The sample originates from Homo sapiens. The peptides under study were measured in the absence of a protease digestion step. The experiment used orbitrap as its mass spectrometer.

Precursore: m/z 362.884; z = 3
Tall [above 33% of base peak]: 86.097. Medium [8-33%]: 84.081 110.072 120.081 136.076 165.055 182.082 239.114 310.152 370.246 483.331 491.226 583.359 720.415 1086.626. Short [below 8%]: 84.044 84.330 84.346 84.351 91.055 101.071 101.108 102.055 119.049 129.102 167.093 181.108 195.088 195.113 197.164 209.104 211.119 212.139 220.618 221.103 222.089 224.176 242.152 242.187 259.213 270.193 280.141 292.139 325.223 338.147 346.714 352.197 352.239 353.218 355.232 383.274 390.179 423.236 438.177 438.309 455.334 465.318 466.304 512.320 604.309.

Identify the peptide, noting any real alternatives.
* KLQLITHAY, 99%

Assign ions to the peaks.
86.097: Imm-L/I; 136.076: Imm-Y; 239.114: int(TH); 110.072: Imm-H; 84.081: Imm-K-NH3; 491.226: y4; 483.331: b4; 310.152: int(THA); 370.246: b3; 182.082: y1; 242.152: int(LQ); 209.104: int(HA); 84.044: Imm-Q-NH3; 242.187: b2; 353.218: b3-NH3; 390.179: y3; 352.239: b3-H2O; 466.304: b4-NH3; 455.334: a4; 211.119: int(TH-CO); 224.176: b2-H2O; 101.071: Imm-Q; 352.197: int(ITH); 604.309: y5; 423.236: int(ITHA); 465.318: b4-H2O; 355.232: int(LQL); 292.139: int(THA-H2O); 221.103: int(TH-H2O); 101.108: a1; 181.108: int(HA-CO)

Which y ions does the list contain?
y1, y3, y4 and y5.

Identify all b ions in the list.
b2, b3 and b4.